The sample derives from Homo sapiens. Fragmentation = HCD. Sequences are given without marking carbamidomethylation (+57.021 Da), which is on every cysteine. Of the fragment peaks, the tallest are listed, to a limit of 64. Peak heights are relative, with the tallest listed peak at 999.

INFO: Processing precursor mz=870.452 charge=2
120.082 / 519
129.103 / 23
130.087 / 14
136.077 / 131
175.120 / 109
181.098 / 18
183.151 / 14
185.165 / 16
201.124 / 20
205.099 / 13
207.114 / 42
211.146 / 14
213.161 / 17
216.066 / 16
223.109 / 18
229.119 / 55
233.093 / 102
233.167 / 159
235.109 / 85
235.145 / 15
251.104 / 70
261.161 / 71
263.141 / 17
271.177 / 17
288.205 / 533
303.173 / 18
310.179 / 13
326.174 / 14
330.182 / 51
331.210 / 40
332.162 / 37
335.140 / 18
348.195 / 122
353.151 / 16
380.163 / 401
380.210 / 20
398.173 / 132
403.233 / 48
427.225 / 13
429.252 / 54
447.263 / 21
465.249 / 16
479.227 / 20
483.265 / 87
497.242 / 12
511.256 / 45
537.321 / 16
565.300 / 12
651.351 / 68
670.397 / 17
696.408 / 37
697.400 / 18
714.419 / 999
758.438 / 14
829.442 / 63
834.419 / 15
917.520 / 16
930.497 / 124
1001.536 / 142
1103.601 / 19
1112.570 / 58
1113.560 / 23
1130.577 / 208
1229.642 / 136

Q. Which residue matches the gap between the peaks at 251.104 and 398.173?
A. A difference of 147.069 is observed; it matches phenylalanine (F), residue mass 147.068.

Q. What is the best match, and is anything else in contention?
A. YSFIVEATDPTIDLR - 99%

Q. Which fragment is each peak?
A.
ion	m/z
Imm-F	120.08
Imm-Y	136.08
y1	175.12
internal-IV-CO	185.17
internal-VE-CO	201.12
internal-SF-CO	207.11
internal-IV	213.16
a2	223.11
internal-VE	229.12
b2-H2O	233.09
internal-FI-CO	233.17
internal-SF	235.11
b2	251.10
internal-FI	261.16
y2-NH3	271.18
y2	288.21
internal-SFI-H2O	330.18
internal-SFI	348.20
b3-H2O	380.16
b3	398.17
y3	403.23
internal-SFIV	447.26
a4	483.27
b4	511.26
y6-H2O	696.41
y6	714.42
y7	829.44
y8	930.50
y9	1001.54
y10-H2O	1112.57
y10	1130.58
y11	1229.64

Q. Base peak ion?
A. m/z 714.419 represents y6, namely the last 6 residues (PTIDLR), charge 1+.

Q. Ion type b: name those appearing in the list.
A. b2, b3 and b4.